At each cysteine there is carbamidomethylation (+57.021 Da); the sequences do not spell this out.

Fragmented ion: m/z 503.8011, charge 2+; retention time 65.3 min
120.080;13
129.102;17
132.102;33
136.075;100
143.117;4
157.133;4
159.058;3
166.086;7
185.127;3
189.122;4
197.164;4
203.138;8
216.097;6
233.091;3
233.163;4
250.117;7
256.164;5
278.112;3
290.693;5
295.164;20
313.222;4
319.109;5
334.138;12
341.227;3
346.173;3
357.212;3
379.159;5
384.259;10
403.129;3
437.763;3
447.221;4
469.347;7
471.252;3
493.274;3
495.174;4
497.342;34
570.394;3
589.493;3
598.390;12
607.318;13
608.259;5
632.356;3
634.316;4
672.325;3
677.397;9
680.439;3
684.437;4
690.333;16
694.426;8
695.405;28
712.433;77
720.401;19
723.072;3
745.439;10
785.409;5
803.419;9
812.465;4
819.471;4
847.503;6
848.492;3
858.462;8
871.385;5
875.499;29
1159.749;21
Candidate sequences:
* KLAALTNYL - near certain
Modified residues: none
Theoretical neutral mass: 1005.5859 Da
Explained intensity: 63%
Cleavages seen: 6 of 8
From protein: Transport and Golgi organization protein 2 homolog (TANGO2, Q6ICL3)
Residues: 69-77
Measured neutral mass: 1005.588 Da
Residues the ladder does not order: K1-A3
Peaks accounted for: 132.102 [y1], 295.164 [y2], 313.222 [b3], 384.259 [b4], 497.342 [b5], 598.390 [b6], 712.433 [b7], 875.499 [b8], 290.693 [b6-18^2+], 694.426 [b7-18], 695.405 [b7-17], 858.462 [b8-17], 469.347 [a5], 570.394 [a6], 684.437 [a7], 847.503 [a8], 157.133 [internal-LA-28], 185.127 [internal-LA], 216.097 [internal-TN], 250.117 [internal-NY-28], 256.164 [internal-LAA], 278.112 [internal-NY], 357.212 [internal-AALT], 379.159 [internal-TNY], 136.075 [immonium Y]

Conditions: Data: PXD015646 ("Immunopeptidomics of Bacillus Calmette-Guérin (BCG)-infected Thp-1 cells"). The study looks for mycobacterial peptides presented by HLA molecules on THP-1 macrophages infected with BCG, to find new tuberculosis vaccine antigens. HLA class I (W6/32) peptides were eluted from infected cells under several conditions (live or heat-killed BCG, with or without IFN-gamma plus anti-IL10, harvested at 1 or 7 days). Each sample was split into two HPLC fraction pools. Sample details: organism: Homo sapiens infected with Mycobacterium bovis BCG; strain: THP-1; material: macrophage-like cells (PMA-differentiated); treatment: infection with BCG-GFP; extract: HLA class I-bound peptides (W6/32 immunoprecipitation); fraction: pooled odd HPLC fractions. Undigested sample; no protease applied. Instrument used: Orbitrap Fusion Lumos.